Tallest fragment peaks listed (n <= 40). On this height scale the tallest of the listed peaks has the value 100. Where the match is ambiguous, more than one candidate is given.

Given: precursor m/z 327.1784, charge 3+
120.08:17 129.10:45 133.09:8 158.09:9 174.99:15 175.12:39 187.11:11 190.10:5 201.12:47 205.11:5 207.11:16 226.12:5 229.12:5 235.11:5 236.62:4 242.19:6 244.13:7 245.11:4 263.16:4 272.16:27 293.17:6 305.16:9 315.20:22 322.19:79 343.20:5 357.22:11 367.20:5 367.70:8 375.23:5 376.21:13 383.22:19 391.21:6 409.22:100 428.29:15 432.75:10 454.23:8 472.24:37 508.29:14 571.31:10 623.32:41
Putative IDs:
#1 N[Deamidated]LKDVSFR - near certain
Modifications: deamidation on N1 | Elemental formula: C43H70N12O14 | Theoretical neutral mass: 978.5134 Da | Explained intensity: 74% | Backbone bonds with an ion: 7 of 7 | From protein: DNA repair protein XRCC4 (XRCC4, Q13426) | Protein's organism: Homo sapiens
Ion assignments:
  175.12 y1
  322.19 y2
  409.22 y3
  205.11 y3++
  508.29 y4
  623.32 y5
  376.21 y6++
  432.75 y7++
  229.12 b2
  357.22 b3
  472.24 b4
  236.62 b4++
  571.31 b5
  158.09 y1-NH3
  305.16 y2-NH3
  391.21 y3-H2O
  367.20 y6-H2O++
  367.70 y6-NH3++
  454.23 b4-H2O
  201.12 a2
  187.11 int(VS)
  207.11 int(SF-CO)
  235.11 int(SF)
  242.19 int(LK)
  244.13 int(KD)
  343.20 int(KDV)
  120.08 Imm-F

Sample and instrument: Species sampled: Homo sapiens. The digestion used trypsin. Fragmented by HCD.